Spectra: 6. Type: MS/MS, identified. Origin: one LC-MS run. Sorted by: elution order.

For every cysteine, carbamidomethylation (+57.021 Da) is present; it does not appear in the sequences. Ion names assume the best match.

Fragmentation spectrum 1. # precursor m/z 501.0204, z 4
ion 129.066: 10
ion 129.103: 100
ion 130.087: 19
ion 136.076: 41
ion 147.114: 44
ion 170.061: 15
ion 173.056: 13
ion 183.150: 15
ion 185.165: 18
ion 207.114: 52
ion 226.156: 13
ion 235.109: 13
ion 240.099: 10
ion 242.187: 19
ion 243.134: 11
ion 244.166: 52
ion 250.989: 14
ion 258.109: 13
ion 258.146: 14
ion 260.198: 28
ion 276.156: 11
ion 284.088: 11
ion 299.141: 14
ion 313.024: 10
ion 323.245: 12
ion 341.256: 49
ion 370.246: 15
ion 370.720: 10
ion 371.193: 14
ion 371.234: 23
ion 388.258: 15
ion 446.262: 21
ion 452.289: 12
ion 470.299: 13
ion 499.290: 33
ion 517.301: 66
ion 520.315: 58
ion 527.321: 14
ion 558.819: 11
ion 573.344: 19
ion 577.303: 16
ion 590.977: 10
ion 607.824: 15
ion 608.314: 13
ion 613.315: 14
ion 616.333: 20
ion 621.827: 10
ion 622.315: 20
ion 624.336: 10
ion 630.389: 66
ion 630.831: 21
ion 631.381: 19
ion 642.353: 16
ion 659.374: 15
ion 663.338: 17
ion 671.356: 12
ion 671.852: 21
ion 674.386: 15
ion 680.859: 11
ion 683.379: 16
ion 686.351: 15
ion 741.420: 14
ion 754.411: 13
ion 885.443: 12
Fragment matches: 147.11 -> y1; 260.20 -> y2; 388.26 -> y3; 517.30 -> y4; 630.39 -> y5; 558.82 -> y9^2; 616.33 -> y10^2; 242.19 -> b2; 341.26 -> b3; 470.30 -> b4; 527.32 -> b5; 642.35 -> b6; 885.44 -> b8; 622.32 -> b11^2; 686.35 -> b12^2; 129.10 -> y1-18; 130.09 -> y1-17; 370.25 -> y3-18; 371.23 -> y3-17; 499.29 -> y4-18; 741.42 -> y6-17; 370.72 -> y6-18^2; 607.82 -> y10-17^2; 671.36 -> y11-18^2; 671.85 -> y11-17^2; 323.25 -> b3-18; 452.29 -> b4-18; 624.34 -> b6-18; 613.32 -> b11-18^2; 173.06 -> GD internal; 240.10 -> EQ-18 internal; 243.13 -> LE internal; 258.11 -> EQ internal; 371.19 -> EQL internal
Candidate peptides: {"KLVQ[Deamidated]GDQDKTEQLEQLK": "very high, 98%"}
Modifications: deamidation on Q4
Calculated monoisotopic mass: 2000.0426 Da
Species: Homo sapiens
Order not shown by the fragments: K1-L2, K9-E11

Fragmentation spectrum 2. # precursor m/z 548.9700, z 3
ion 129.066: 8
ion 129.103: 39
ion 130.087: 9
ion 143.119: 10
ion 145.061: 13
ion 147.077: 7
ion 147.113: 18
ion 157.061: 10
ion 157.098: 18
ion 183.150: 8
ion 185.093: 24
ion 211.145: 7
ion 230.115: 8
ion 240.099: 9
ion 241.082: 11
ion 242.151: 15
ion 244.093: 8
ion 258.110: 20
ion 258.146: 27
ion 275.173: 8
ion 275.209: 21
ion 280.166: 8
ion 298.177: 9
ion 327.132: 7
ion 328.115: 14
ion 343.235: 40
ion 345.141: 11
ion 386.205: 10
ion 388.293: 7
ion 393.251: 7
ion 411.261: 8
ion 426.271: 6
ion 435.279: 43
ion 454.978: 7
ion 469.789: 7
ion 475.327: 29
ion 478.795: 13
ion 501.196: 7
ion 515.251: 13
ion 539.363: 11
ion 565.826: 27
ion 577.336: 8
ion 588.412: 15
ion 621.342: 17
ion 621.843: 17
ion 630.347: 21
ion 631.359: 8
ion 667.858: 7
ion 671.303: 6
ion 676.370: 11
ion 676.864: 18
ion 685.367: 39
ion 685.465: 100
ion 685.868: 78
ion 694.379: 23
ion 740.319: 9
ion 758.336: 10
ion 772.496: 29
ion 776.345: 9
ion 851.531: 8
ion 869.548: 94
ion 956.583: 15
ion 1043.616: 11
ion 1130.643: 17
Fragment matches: 147.11 -> y1; 275.21 -> y2; 388.29 -> y3; 475.33 -> y4; 588.41 -> y5; 685.47 -> y6; 343.24 -> y6^2; 772.50 -> y7; 869.55 -> y8; 435.28 -> y8^2; 956.58 -> y9; 478.80 -> y9^2; 1043.62 -> y10; 1130.64 -> y11; 565.83 -> y11^2; 630.35 -> y12^2; 694.38 -> y13^2; 145.06 -> b2; 258.15 -> b3; 386.21 -> b4; 515.25 -> b5; 776.35 -> b8; 129.10 -> y1-18; 130.09 -> y1-17; 851.53 -> y8-18; 426.27 -> y8-18^2; 469.79 -> y9-18^2; 621.34 -> y12-18^2; 685.37 -> y13-18^2; 685.87 -> y13-17^2; 671.30 -> b7-18; 758.34 -> b8-18; 157.10 -> SP-28 internal; 183.15 -> PL-28 internal; 185.09 -> SP internal; 211.15 -> PL internal; 230.12 -> QE-28 internal; 240.10 -> QE-18 internal; 242.15 -> IQ internal; 258.11 -> QE internal; 280.17 -> SPL-18 internal; 298.18 -> SPL internal; 327.13 -> QES-18 internal; 345.14 -> QES internal; 411.26 -> PLSI internal; 621.84 -> y12-18^2 13C
Candidate peptides: {"SGIQESSSPSPLSIKK": "high, 90%"}
Modifications: none
Calculated monoisotopic mass: 1643.8730 Da
Species: Homo sapiens
Order not shown by the fragments: S1-G2

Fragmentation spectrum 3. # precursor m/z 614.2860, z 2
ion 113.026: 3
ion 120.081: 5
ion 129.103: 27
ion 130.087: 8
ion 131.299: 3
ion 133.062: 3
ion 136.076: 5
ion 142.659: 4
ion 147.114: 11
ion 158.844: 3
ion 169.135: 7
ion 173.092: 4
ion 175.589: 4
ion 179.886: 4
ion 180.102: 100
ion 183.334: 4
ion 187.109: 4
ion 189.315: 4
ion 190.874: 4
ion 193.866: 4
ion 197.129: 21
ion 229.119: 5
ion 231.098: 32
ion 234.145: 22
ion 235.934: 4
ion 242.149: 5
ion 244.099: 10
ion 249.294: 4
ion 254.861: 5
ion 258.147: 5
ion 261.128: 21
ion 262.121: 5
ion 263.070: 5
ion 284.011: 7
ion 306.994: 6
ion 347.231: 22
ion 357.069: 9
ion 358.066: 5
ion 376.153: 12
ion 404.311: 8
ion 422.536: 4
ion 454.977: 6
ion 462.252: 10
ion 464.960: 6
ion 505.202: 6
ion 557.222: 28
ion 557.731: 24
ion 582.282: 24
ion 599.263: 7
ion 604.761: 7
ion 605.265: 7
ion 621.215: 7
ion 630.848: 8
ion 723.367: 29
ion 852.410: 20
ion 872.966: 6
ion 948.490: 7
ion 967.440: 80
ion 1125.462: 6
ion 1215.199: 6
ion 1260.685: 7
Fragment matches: 147.11 -> y1; 234.15 -> y2; 347.23 -> y3; 462.25 -> y4; 723.37 -> y6; 852.41 -> y7; 967.44 -> y8; 557.73 -> y9^2; 261.13 -> b2; 376.15 -> b3; 505.20 -> b4; 129.10 -> y1-18; 130.09 -> y1-17; 197.13 -> b2-64; 582.28 -> precursor-64^2; 120.08 -> F immonium
Candidate peptides: {"LM[Oxidation]DENFDLSK": "very high, 99%"}
Modifications: oxidation on M2
Calculated monoisotopic mass: 1226.5489 Da
Species: Homo sapiens
Order not shown by the fragments: N5-F6

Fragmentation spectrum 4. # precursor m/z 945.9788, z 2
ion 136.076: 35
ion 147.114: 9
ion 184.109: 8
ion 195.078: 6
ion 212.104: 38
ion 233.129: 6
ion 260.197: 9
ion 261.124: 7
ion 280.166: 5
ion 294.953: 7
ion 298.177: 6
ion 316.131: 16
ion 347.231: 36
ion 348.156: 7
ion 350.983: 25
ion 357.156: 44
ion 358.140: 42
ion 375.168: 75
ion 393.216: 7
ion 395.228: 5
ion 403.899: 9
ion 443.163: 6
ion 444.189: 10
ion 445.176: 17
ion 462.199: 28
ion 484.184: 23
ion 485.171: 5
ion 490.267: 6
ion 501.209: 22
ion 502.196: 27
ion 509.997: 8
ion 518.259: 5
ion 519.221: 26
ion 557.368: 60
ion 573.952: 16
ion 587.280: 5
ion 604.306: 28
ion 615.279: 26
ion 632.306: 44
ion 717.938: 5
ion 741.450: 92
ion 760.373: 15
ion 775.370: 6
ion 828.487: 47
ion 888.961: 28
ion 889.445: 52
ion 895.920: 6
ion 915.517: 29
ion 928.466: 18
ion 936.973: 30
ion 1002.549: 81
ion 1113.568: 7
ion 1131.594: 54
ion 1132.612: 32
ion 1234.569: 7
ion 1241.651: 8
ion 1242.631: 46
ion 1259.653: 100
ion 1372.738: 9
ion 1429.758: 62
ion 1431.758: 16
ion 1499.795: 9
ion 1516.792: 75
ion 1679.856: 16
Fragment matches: 147.11 -> y1; 260.20 -> y2; 347.23 -> y3; 557.37 -> y5; 741.45 -> y7; 828.49 -> y8; 915.52 -> y9; 1002.55 -> y10; 1131.59 -> y11; 1259.65 -> y12; 1372.74 -> y13; 1429.76 -> y14; 1516.79 -> y15; 1679.86 -> y16; 888.96 -> y17^2; 212.10 -> b2; 375.17 -> b3; 462.20 -> b4; 519.22 -> b5; 632.31 -> b6; 1241.65 -> y12-18; 1242.63 -> y12-17; 195.08 -> b2-17; 357.16 -> b3-18; 358.14 -> b3-17; 444.19 -> b4-18; 445.18 -> b4-17; 501.21 -> b5-18; 502.20 -> b5-17; 615.28 -> b6-17; 184.11 -> a2; 936.97 -> precursor-18^2; 233.13 -> PY-28 internal; 261.12 -> PY internal; 280.17 -> SPL-18 internal; 298.18 -> SPL internal; 348.16 -> PYS internal; 395.23 -> PSPL internal; 136.08 -> Y immonium
Candidate peptides: {"NPYSGIQESSSPSPLSIK": "very high, 99%"}
Modifications: none
Calculated monoisotopic mass: 1889.9371 Da
Species: Homo sapiens
Order not shown by the fragments: P12-S13, P14-L15

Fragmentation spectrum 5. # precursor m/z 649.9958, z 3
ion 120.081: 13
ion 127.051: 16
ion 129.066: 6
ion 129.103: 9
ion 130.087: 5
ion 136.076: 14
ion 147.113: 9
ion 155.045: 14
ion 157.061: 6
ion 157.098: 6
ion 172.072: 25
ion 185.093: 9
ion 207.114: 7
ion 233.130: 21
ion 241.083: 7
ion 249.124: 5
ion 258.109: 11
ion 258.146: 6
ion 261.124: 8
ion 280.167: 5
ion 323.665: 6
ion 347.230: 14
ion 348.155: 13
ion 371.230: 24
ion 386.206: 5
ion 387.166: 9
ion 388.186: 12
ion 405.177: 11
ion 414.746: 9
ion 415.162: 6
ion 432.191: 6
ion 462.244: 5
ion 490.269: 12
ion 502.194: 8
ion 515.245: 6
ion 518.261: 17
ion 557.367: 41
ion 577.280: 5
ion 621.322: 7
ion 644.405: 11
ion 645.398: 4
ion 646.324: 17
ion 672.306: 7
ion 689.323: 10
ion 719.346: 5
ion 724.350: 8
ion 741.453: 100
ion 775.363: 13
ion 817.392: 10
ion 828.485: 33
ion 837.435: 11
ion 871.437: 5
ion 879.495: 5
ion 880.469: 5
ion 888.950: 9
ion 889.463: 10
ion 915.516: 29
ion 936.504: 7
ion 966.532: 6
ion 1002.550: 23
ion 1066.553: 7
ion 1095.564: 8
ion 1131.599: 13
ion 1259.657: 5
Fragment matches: 147.11 -> y1; 347.23 -> y3; 557.37 -> y5; 644.41 -> y6; 741.45 -> y7; 371.23 -> y7^2; 828.49 -> y8; 414.75 -> y8^2; 915.52 -> y9; 1002.55 -> y10; 1131.60 -> y11; 1259.66 -> y12; 888.95 -> y17^2; 172.07 -> b2; 432.19 -> b4; 689.32 -> b7; 817.39 -> b8; 129.10 -> y1-18; 130.09 -> y1-17; 621.32 -> y12-18^2; 155.05 -> b2-17; 415.16 -> b4-17; 502.19 -> b5-17; 672.31 -> b7-17; 157.10 -> SP-28 internal; 185.09 -> SP internal; 233.13 -> PY-28 internal; 258.11 -> QE internal; 258.15 -> SGI internal; 261.12 -> PY internal; 348.16 -> PYS internal; 386.21 -> SGIQ internal; 405.18 -> PYSG internal; 518.26 -> PYSGI internal; 646.32 -> PYSGIQ internal; 136.08 -> Y immonium
Candidate peptides: {"GNPYSGIQESSSPSPLSIK": "very high, 99%"}
Modifications: none
Calculated monoisotopic mass: 1946.9585 Da
Species: Homo sapiens
Order not shown by the fragments: G1-N2, P3-Y4, S5-I7, P15-L16, S17-I18

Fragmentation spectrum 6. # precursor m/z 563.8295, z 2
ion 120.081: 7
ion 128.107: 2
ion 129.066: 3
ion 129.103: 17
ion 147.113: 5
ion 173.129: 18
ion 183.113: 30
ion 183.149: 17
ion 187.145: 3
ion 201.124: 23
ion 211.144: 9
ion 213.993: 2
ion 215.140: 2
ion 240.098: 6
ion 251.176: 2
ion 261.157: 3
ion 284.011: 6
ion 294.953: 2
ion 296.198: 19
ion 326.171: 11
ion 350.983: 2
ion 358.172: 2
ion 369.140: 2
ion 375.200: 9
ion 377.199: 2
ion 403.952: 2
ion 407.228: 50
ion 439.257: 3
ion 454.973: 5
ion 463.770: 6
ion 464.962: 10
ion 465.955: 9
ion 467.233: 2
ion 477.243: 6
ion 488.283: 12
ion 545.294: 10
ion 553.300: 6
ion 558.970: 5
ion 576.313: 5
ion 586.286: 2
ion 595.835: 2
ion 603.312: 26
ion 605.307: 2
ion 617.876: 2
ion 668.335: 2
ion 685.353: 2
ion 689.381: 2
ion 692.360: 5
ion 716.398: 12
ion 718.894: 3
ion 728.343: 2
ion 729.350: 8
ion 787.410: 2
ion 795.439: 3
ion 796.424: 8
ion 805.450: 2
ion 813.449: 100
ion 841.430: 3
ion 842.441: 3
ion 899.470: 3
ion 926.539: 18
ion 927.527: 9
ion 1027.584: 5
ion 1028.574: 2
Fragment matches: 147.11 -> y1; 261.16 -> y2; 375.20 -> y3; 488.28 -> y4; 603.31 -> y5; 716.40 -> y6; 813.45 -> y7; 407.23 -> y7^2; 926.54 -> y8; 463.77 -> y8^2; 1027.58 -> y9; 201.12 -> b2; 129.10 -> y1-18; 358.17 -> y3-17; 586.29 -> y5-17; 795.44 -> y7-18; 796.42 -> y7-17; 183.11 -> b2-18; 296.20 -> b3-18; 173.13 -> a2; 183.15 -> LP-28 internal; 187.15 -> TL-28 internal; 211.14 -> LP internal; 215.14 -> TL internal; 326.17 -> PID internal; 439.26 -> LPID internal; 553.30 -> PIDLN internal
Candidate peptides: {"VTLPIDLNNK": "very high, 99%"}
Modifications: none
Calculated monoisotopic mass: 1125.6394 Da
Species: Homo sapiens
Order not shown by the fragments: none

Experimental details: Material from Homo sapiens was analysed. The experiment used HCD for fragmentation.